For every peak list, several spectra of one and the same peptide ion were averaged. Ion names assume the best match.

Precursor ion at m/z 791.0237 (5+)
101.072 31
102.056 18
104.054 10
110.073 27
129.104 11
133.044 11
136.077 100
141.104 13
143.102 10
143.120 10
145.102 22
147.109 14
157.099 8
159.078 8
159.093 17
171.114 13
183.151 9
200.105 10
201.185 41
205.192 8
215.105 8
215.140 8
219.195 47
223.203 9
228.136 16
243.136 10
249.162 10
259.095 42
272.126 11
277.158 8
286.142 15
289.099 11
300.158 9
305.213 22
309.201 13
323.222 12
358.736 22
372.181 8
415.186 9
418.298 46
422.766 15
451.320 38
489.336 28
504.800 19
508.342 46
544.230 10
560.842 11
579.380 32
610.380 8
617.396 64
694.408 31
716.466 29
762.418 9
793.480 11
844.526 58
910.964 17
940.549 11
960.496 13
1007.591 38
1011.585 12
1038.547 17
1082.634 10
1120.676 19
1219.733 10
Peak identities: 451.320 = y1+, 508.342 = y2+, 579.380 = y3+, 694.408 = y4+, 793.480 = y5+, 940.549 = y6+, 1011.585 = y7+, 1082.634 = y8+, 910.964 = y15++, 960.496 = y16++, 1038.547 = y18++, 418.298 = b1+, 489.336 = b2+, 617.396 = b3+, 716.466 = b4+, 844.526 = b5+, 1007.591 = b6+, 1120.676 = b7+, 1219.733 = b8+, 129.104 = GV-CO internal, 143.120 = GL-CO internal, 157.099 = GV internal, 171.114 = GL internal, 200.105 = AQ internal, 215.105 = VD internal, 215.140 = LE-CO internal, 228.136 = QV internal, 243.136 = LE internal, 249.162 = YL-CO internal, 259.095 = EE internal, 272.126 = VDG internal, 277.158 = YL internal, 286.142 = DGL internal, 289.099 = C[Carbamidomethyl]Q internal, 300.158 = GLE internal, 372.181 = LEE internal, 415.186 = DGLE internal, 101.072 = imm. Q, 102.056 = imm. E, 110.073 = imm. H, 133.044 = imm. C(cam), 136.077 = imm. Y, 305.213 = cleaved tag
Match: [iTRAQ8plex]-IAQVQYLVDGLEEIGVVC[Carbamidomethyl]QQAGGHAAFVDAGK[iTRAQ8plex] 0.99
Formula: C161[13C]14H280N46[15N]2O53S; Monoisotopic mass: 3950.0821 Da; Bond coverage: 19 of 31; Taxon: Escherichia coli

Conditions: Material from Escherichia coli was analysed. MS2 fragmentation method: HCD.